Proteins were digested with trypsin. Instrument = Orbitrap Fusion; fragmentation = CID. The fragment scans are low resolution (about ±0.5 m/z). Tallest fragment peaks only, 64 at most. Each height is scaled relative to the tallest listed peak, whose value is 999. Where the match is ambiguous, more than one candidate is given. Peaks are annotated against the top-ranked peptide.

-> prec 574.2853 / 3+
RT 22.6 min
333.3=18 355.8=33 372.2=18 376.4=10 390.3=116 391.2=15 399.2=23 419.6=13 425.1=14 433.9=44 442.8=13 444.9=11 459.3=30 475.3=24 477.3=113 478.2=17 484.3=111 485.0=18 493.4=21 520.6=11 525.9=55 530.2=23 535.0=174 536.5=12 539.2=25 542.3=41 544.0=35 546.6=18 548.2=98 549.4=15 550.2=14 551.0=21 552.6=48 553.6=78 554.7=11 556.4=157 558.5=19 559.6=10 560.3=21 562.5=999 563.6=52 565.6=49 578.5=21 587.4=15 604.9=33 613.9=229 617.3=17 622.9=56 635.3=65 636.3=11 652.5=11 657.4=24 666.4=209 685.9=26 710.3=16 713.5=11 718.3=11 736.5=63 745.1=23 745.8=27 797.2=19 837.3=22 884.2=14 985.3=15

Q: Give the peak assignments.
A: 390.3 (y4) | 391.2 (y4 iso1) | 459.3 (y5-H2O) | 477.3 (y5) | 478.2 (y5 iso1) | 484.3 (b7-H2O²⁺) | 493.4 (b7²⁺) | 530.2 (y6-H2O) | 535.0 (b8-H2O²⁺) | 544.0 (b8²⁺) | 548.2 (y6) | 613.9 (b10-H2O²⁺) | 622.9 (b10²⁺) | 635.3 (y7) | 636.3 (y7 iso1) | 666.4 (b11²⁺) | 837.3 (y9)

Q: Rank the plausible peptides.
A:
  [+229.1629]-SVFM[+15.9949]SSTTSASGTGR, 0.99

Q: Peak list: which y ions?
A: y4, y5, y6, y7 and y9.

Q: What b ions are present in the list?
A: b7, b8, b10 and b11.

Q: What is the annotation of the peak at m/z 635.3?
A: Identity of m/z 635.3: y7 - the last 7 residues (SASGTGR), charge 1+.